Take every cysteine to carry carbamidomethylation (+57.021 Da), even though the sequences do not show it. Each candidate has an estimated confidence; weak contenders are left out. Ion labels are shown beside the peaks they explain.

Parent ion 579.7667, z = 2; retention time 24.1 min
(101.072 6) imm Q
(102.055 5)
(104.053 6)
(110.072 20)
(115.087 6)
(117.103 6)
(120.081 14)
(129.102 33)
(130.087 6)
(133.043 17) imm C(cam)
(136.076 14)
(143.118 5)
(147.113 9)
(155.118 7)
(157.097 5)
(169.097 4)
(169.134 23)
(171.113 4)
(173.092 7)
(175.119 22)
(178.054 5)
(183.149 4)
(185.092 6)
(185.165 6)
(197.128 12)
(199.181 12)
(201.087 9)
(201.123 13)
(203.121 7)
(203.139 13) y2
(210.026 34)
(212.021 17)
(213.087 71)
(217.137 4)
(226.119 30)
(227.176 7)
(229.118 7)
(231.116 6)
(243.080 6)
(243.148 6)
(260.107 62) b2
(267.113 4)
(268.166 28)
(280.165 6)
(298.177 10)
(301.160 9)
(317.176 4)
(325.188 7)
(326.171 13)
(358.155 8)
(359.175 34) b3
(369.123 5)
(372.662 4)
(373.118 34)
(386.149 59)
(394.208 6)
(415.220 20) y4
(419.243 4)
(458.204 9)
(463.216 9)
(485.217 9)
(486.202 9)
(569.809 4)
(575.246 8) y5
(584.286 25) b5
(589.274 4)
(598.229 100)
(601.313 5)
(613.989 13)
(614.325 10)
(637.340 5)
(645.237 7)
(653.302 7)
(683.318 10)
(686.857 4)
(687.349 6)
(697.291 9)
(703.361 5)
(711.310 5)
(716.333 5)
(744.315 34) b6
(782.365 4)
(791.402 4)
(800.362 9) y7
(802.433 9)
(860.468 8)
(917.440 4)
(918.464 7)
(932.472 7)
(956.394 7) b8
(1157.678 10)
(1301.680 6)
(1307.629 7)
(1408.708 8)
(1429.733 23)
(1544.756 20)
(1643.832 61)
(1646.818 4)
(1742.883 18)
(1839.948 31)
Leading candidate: VCVPQCPDIA
ID confidence: 0.99
Mods: only the fixed ones
Monoisotopic mass: 1157.5209 Da
Precursor mass error: -1.8 ppm
Bonds covered: 5 of 9
Protein match: Uncharacterized protein (ACA1_083920, L8GYL6)
Organism: Acanthamoeba castellanii
Specificity: one end was not made by the enzyme

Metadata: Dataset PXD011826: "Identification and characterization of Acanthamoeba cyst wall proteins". The origin of the sample is Acanthamoeba castellanii str. Neff. Proteomic identification of cyst wall proteins of Acanthamoeba castellanii from purified mature cyst walls. Biological replicates were digested in solution or in gel with trypsin or chymotrypsin and analysed by LC-MS/MS to identify lectin families. The sample: strain: Neff; material: purified mature cyst walls. Proteolytic enzyme: trypsin.